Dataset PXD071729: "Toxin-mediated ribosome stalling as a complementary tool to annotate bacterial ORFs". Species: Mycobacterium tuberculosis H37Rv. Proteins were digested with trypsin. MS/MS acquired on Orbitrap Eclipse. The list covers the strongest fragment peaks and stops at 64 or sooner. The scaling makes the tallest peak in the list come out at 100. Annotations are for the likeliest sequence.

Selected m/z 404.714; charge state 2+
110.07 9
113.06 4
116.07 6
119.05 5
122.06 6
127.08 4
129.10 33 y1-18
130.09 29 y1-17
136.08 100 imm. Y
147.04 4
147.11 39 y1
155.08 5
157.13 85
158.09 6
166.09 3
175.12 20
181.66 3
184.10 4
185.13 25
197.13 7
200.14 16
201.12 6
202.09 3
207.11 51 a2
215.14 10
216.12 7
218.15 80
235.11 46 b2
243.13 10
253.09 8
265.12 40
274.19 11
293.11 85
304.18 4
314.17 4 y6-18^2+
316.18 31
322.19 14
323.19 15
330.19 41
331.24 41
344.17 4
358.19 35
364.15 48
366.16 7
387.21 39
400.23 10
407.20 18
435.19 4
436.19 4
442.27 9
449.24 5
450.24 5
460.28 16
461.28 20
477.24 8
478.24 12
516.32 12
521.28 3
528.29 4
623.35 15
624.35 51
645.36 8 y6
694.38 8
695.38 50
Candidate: YAQLADK, probability 60%; alternatively YAQLDAK, probability 30%